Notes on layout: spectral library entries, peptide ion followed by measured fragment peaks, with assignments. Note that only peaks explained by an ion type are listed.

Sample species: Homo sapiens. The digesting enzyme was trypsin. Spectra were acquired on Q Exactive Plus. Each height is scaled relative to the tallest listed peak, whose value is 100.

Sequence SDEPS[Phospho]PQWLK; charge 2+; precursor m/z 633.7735
129.102/24% <y1-H2O+>
147.112/91% <y1+>
175.070/21% <a2+>
203.065/95% <b2+>
260.195/38% <y2+>
446.275/52% <y3+>
468.221/99% <y7++>
671.383/95% <y5+>
837.463/100% <y7-H3PO4+>
Confidence in the match: secure, 99%

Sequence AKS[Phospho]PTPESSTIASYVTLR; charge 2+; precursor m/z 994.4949
175.119/10% <y1+>
182.129/15% <b2-H2O+>
200.140/22% <b2+>
265.056/4% <internal-S[Phospho]P>
269.160/18% <b3-H3PO4+>
367.138/5% <b3+>
389.250/5% <y3+>
467.260/5% <b5-H3PO4+>
488.322/4% <y4+>
712.374/33% <y13++>
738.415/17% <y6+>
809.448/27% <y7+>
845.935/85% <y16-H3PO4++>
1110.614/19% <y10+>
1197.650/32% <y11+>
1423.743/100% <y13+>
1621.833/46% <y15+>
1690.874/21% <y16-H3PO4+>
Confidence in the match: secure, 99%

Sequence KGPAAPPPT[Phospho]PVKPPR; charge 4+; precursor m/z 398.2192
175.119/44% <y1+>
226.117/10% <internal-GPA>
240.133/14% <internal-PAA>
279.073/10% <internal-PT[Phospho]>
283.174/10% <b3+>
297.155/19% <internal-GPAA>
354.212/41% <b4+>
369.224/49% <y3+>
376.126/42% <internal-PPT[Phospho]>
388.741/50% <y7-H3PO4++>
425.251/100% <b5+>
485.797/34% <y9-H3PO4++>
497.318/23% <y4+>
534.781/71% <y9++>
693.435/99% <y6+>
Confidence in the match: secure, 99%